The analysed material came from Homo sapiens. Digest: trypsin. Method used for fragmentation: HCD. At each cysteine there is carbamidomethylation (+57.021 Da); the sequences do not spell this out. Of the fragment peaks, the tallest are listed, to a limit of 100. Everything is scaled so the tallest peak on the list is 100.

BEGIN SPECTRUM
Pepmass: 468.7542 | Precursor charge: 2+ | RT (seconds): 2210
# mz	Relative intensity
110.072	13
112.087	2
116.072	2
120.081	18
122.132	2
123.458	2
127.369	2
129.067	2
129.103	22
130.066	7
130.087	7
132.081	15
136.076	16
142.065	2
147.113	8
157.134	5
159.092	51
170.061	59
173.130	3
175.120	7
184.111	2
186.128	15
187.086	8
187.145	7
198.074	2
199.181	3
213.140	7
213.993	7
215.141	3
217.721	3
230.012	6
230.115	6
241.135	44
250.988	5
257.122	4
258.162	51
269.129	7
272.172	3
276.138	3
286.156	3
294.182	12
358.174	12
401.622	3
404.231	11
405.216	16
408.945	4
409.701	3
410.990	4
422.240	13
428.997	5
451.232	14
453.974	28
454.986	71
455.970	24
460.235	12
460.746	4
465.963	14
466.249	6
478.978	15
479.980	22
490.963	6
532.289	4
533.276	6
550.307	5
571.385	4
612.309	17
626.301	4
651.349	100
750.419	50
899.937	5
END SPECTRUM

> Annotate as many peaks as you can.
y1 +K = 147.113; y2 +F = 294.182; y3 +Q = 422.240; y4 +Q = 550.307; y5 +T = 651.349; y6 +V = 750.419; b2 +WV = 286.156; y1-H2O = 129.103; y1-NH3 = 130.087; y3-H2O = 404.231; y3-NH3 = 405.216; y4-H2O = 532.289; y4-NH3 = 533.276; b5-NH3 = 626.301; a2 = 258.162; precursor-NH3²⁺ = 460.235; int TQQ = 358.174; imm. F = 120.081; imm. W = 159.092

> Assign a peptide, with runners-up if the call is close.
WVTQQFK (almost certain)

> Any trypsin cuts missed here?
No site was missed.

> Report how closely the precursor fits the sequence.
The computed m/z is 468.7505; the error is therefore +7.8 ppm.

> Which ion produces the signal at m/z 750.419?
The ion observed at m/z 750.419 is y6. It represents the last 6 residues (VTQQFK), charge 1+.

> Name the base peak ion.
You are looking at y5 at m/z 651.349, which corresponds to the last 5 residues (TQQFK), charge 1+.